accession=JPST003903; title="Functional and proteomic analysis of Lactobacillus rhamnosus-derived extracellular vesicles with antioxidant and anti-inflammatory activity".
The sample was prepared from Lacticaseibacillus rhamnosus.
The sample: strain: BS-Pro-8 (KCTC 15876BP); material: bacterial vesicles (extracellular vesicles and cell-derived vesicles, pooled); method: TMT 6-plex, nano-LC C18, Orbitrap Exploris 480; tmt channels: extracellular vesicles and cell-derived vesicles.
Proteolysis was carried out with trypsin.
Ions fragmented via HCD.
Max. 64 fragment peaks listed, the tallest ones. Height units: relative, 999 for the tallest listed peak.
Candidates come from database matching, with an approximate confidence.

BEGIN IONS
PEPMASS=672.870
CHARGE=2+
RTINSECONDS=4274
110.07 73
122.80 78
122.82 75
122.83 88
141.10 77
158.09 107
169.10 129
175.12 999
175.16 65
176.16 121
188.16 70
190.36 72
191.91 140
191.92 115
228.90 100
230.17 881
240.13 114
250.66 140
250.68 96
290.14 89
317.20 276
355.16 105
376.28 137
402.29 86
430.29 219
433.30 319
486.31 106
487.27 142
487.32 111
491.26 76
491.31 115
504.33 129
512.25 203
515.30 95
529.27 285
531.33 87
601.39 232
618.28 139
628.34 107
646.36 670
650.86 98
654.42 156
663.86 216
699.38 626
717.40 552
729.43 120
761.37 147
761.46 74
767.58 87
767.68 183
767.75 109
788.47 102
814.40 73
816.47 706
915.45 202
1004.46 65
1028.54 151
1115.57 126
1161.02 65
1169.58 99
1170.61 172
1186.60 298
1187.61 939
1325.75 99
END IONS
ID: (tmt)-SLTDAVPAADR (99%)
Mods: a TMT 6/10/11-plex tag on the N-terminus
Calculated mass: 1343.7248 Da
Share of listed intensity explained: 57%
Bonds covered: 8 of 10
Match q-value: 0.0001
Observed mass: 1343.725 Da
Order not fixed by the main ion series: P7-A9
Interpreted peaks:
ion	m/z
y1 +R	175.12
y2 +D	290.14
y5 +PAA	529.27
y6 +V	628.34
y7 +A	699.38
y8 +D	814.40
y9 +T	915.45
y10 +L	1028.54
b1 +(tmt)-S	317.20
b2 +L	430.29
b3 +T	531.33
b4 +D	646.36
b5 +A	717.40
b6 +V	816.47
b10	1170.61
y1-NH3	158.09
y5-NH3	512.25
a2	402.29
a6	788.47
parent-H2O^2	663.86
PA-CO internal	141.10
PA internal	169.10
PAA internal	240.13
PAAD internal	355.16
cleaved tag	230.17